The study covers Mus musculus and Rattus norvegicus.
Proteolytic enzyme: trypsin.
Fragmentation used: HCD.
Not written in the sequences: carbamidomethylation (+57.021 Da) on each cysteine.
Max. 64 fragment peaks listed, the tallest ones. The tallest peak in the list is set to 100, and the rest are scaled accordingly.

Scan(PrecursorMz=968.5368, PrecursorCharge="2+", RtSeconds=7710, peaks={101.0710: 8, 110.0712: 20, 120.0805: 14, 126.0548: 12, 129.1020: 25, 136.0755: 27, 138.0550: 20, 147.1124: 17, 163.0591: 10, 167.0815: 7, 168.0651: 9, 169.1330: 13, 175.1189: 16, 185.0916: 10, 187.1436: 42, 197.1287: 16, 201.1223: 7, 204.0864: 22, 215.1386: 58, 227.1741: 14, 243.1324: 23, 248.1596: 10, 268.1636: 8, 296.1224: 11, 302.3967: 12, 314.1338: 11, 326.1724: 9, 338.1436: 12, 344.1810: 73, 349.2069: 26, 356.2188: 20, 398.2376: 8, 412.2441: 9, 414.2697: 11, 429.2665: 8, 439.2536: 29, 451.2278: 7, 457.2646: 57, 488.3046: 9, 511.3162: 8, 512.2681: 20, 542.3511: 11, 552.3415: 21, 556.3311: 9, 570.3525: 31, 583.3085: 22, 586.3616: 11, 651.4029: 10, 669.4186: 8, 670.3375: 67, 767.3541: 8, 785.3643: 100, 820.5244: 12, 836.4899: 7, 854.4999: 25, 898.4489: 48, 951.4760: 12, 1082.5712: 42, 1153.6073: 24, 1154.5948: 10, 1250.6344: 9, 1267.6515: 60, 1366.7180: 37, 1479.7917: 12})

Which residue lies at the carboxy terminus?
Lysine, written K.

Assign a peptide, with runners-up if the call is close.
#1 TLELLVNAIAIN[Deamidated]SAYTTK (confidence 99%)

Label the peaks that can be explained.
y7 785.36, b3 344.18, y6 670.34, y12 1267.65, b2 215.14, b4 457.26, y8 898.45, y10 1082.57, a2 187.14, y13 1366.72, b5 570.35, b4-H2O 439.25, imm(Y) 136.08, y3 349.21, y1-H2O 129.10, b8 854.50, y11 1153.61, int(LE) 243.13, y5 583.31, b5-H2O 552.34, int(LEL) 356.22, y4 512.27, y1 147.11, b2-H2O 197.13, int(LL) 227.17, y14 1479.79, y9-H2O 951.48, a5 542.35, b6-H2O 651.40, y11 iso1 1154.59, y2 248.16, b3-H2O 326.17, y12-NH3 1250.63, a4 429.27, b6 669.42, y7-H2O 767.35, int(LVNA) 398.24, b8-H2O 836.49

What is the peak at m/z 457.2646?
At m/z 457.2646 the ion is b4, which denotes the first 4 residues (TLEL), charge 1+.